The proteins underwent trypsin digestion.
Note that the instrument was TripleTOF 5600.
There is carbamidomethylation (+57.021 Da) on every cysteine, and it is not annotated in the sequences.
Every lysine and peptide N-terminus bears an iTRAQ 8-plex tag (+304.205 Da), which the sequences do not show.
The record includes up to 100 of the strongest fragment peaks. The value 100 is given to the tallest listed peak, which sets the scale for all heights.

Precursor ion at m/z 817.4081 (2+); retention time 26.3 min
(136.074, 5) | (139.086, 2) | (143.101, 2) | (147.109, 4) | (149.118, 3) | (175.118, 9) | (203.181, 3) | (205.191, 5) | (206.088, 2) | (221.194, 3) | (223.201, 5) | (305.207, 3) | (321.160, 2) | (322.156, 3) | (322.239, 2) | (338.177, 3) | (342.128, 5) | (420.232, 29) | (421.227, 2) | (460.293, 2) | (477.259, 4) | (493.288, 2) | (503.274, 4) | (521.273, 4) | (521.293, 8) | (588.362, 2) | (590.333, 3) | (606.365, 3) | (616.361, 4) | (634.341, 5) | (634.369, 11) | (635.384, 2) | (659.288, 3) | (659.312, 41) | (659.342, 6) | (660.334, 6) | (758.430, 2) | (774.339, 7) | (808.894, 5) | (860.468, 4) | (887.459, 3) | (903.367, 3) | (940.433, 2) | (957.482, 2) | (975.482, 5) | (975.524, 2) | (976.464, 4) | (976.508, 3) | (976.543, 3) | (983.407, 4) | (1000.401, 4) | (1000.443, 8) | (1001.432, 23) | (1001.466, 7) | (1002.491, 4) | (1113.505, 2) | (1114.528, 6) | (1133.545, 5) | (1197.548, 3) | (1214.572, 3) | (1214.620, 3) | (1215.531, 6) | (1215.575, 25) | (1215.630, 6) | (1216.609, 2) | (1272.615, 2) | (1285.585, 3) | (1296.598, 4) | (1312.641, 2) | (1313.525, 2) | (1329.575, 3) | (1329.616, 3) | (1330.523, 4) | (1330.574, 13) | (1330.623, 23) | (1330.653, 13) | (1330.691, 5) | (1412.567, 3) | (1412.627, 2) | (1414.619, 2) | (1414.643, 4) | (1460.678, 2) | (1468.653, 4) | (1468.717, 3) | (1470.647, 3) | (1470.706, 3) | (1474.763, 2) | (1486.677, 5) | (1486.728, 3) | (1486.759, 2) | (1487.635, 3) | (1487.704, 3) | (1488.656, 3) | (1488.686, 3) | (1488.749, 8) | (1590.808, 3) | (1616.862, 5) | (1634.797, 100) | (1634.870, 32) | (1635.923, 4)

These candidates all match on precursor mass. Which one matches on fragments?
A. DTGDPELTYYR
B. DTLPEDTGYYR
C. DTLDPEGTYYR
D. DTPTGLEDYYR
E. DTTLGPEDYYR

It is B, DTLPEDTGYYR.

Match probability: 99%
Peak labels:
* 175.118 = y1
* 338.177 = y2
* 659.312 = y5
* 774.339 = y6
* 903.367 = y7
* 1000.443 = y8
* 1113.505 = y9
* 1214.572 = y10
* 420.232 = b1
* 521.293 = b2
* 634.369 = b3
* 860.468 = b5
* 975.482 = b6
* 1133.545 = b8
* 321.160 = y2-NH3
* 983.407 = y8-NH3
* 1197.548 = y10-NH3
* 503.274 = b2-H2O
* 616.361 = b3-H2O
* 957.482 = b6-H2O
* 493.288 = a2
* 606.365 = a3
* 808.894 = precursor-NH3 2+
* 342.128 = int. PED
* 136.074 = immonium Y